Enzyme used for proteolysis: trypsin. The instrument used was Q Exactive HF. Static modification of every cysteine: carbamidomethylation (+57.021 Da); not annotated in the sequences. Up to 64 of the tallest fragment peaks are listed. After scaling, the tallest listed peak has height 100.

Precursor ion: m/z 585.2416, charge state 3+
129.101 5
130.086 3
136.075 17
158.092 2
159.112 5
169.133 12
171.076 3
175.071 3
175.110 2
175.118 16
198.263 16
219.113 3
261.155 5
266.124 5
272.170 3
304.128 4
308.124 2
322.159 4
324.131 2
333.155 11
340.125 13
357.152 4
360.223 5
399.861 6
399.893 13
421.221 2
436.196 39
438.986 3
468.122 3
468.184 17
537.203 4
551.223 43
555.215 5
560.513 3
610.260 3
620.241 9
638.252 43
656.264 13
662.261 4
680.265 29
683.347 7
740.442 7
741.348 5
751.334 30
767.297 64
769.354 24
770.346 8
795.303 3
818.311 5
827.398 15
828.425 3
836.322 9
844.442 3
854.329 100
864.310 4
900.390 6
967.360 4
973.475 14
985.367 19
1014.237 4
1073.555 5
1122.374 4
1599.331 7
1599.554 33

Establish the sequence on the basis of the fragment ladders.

The precursor's neutral mass is 1752.703 Da, given m/z 585.2416 and charge 3+.

y series (read from the C-terminus; start 19.018, water plus a proton):
y1 175.118: +156.100 = R
y3 436.196: +261.078 = maybe C(+57.02) + T, or M(+15.99) + N; order not shown
y4 551.223: +115.027 = D
y5 680.265: +129.042 = E
y6 767.297: +87.032 = S
y7 854.329: +87.032 = S
y8 985.367: +131.038 = M
Mass difference, last y ion to MH+: 768.34 = residues left unassigned

Stepping through the b ions from the N-terminus, beginning from a proton (1.007):
b ion 340.125: +339.118 = residues left unassigned
b ion 468.184: +128.059 = Q
b ion 555.215: +87.031 = S
b ion 656.264: +101.049 = T
b ion 900.390: +244.126 = maybe F + P, or L/I + M; order not shown

Given the precursor mass, the b ion at 656.264 and the y ion at 985.367 break bonds that are 113.09 apart: L/I

Reading, N- to C-terminus: <gap 339.118>QSTLMSSED<gap 261.078>R (unresolved stretches are given as masses). I and L are not distinguished.

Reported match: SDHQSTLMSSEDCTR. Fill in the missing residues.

- SDH: calculated 339.118, observed 339.118
- C(+57.02)T: calculated 261.078, observed 261.078
Total: 1752.704 Da calculated, 1752.703 Da from the precursor.

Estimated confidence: 99%
Interpreted peaks: 175.12 y1, 436.20 y3, 551.22 y4, 680.27 y5, 767.30 y6, 854.33 y7, 985.37 y8, 340.13 b3, 468.18 b4, 555.22 b5, 656.26 b6, 900.39 b8, 158.09 y1-17, 662.26 y5-18, 836.32 y7-18, 967.36 y8-18, 537.20 b5-18, 638.25 b6-18, 751.33 b7-18, 175.07 a2, 266.12 internal HQ